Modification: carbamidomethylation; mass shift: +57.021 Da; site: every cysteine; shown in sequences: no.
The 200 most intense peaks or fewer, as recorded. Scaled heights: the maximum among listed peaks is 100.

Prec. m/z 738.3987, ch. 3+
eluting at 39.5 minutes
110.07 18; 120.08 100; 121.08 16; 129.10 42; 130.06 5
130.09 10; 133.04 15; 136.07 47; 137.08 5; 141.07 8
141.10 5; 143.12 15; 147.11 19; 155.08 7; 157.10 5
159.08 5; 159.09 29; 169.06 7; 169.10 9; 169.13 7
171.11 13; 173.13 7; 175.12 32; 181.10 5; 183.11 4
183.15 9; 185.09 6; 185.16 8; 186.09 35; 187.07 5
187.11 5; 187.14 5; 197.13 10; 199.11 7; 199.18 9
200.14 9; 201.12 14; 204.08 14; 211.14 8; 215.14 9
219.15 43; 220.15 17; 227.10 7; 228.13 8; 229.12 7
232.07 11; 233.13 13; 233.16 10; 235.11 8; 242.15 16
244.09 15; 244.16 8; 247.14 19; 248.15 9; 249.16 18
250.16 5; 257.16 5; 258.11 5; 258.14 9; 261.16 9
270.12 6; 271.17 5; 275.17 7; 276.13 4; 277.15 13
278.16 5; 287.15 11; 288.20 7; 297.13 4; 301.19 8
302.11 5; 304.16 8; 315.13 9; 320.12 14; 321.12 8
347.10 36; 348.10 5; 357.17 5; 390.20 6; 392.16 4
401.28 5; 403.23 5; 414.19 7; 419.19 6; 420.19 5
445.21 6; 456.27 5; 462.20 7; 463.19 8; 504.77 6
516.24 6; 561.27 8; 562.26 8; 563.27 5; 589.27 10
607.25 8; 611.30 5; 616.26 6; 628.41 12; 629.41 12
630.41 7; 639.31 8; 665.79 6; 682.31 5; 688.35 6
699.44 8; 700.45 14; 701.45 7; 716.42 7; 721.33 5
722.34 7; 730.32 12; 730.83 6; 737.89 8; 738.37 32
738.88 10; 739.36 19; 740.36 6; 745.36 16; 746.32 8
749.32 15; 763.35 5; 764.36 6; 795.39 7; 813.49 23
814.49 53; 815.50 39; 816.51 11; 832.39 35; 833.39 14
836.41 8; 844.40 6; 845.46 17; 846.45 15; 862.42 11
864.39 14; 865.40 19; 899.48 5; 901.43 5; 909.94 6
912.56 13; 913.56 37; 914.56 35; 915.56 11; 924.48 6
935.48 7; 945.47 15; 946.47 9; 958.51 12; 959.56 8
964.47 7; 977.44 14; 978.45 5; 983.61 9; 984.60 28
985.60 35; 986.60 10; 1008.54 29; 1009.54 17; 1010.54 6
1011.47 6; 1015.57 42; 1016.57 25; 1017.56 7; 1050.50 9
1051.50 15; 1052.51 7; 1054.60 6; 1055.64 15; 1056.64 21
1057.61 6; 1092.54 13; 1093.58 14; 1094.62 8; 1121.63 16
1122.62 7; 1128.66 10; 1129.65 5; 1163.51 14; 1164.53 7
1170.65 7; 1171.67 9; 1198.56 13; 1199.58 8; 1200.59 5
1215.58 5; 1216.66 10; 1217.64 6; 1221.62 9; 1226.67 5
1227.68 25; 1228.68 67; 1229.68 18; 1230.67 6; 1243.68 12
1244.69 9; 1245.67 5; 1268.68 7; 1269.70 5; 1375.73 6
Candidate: LRPVESPTAGIFLSGVCQGPK, 90%
Modified residues: only the fixed ones; Theoretical neutral mass: 2212.1674 Da; Intensity explained: 18%; Bonds covered: 10 of 20; Measured neutral mass: 2212.174 Da; Residues whose order the peaks leave open: L1-G10, C17-Q18
Labelled peaks: 120.08 (imm F); 121.08 (imm F iso1); 129.10 (y1-H2O); 130.09 (y1-NH3); 133.04 (imm C(cam)); 147.11 (y1); 175.12 (b3-H2O++); 244.16 (y2); 301.19 (y3); 504.77 (b10++); 589.27 (y5); 688.35 (y6); 745.36 (y7); 832.39 (y8); 833.39 (y8 iso1); 945.47 (y9); 946.47 (y9 iso1); 1008.54 (b10); 1009.54 (b10 iso1); 1010.54 (b10 iso2); 1092.54 (y10); 1121.63 (b11); 1268.68 (b12)
Apparently also in the isolation window: VFGDAAVNAGGIIIR, 2+, precursor 736.91. Ions: 247.14 (b2); 288.20 (y2); 304.16 (b3); 401.28 (y3); 419.19 (b4); 561.27 (b6); 628.41 (y6); 699.44 (y7); 813.49 (y8); 912.56 (y9)

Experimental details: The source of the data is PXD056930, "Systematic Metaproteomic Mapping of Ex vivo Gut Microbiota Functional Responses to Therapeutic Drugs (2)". Experimental condition: organism: human gut metagenome; material: feces (ex vivo cultured gut microbiota). enzyme=trypsin. For these measurements the instrument was Orbitrap Exploris 480 and fragmentation was done by HCD.